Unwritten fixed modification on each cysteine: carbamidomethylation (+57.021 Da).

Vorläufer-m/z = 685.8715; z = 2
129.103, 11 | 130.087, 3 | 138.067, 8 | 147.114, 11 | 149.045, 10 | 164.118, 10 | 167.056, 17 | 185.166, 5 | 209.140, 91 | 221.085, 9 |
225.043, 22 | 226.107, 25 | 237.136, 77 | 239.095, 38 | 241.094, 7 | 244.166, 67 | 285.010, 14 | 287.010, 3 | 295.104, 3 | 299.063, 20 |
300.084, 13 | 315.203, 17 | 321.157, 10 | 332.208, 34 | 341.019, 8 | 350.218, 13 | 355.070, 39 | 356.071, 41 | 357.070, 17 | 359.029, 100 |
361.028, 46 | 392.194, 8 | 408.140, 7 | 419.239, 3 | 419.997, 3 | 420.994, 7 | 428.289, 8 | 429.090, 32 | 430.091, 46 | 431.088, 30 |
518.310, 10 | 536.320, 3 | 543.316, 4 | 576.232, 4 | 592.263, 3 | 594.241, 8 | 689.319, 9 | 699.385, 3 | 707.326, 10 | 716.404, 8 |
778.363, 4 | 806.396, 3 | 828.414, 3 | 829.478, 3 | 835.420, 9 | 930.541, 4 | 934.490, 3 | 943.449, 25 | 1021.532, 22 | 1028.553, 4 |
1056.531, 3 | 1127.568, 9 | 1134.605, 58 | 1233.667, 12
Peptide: HVISVYEDIAPK
Reliability: 99%
Formula: C63H99N15O19; Calculated mass: 1369.7242 Da; Error: +3.1 ppm; From protein: 3-hydroxyisobutyrate dehydrogenase (mmsB, Q57CI4); Position in protein: 70-81; Precursor neutral mass: 1369.728 Da; Order taken from the database: none
Explained peaks: 129.10 = y1-H2O; 130.09 = y1-NH3; 147.11 = y1; 209.14 = a2; 237.14 = b2; 244.17 = y2; 315.20 = y3; 332.21 = b3-H2O; 350.22 = b3; 408.14 = internal-YED; 419.24 = b4-H2O; 428.29 = y4; 518.31 = b5-H2O; 536.32 = b5; 543.32 = y5; 699.39 = b6; 828.41 = b7; 835.42 = y7; 934.49 = y8; 943.45 = b8; 1021.53 = y9; 1056.53 = b9; 1127.57 = b10; 1134.61 = y10; 1233.67 = y11

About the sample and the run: The sample derives from Brucella abortus. Cells were washed, sonicated in lysis buffer, then proteins were reduced, alkylated and trypsin-digested in solution. Nano-LC C18, 195 min gradient, Q Exactive HF, data-dependent top-15 HCD, label-free quantification with Proteome Discoverer/SEQUEST. Cleaved with trypsin.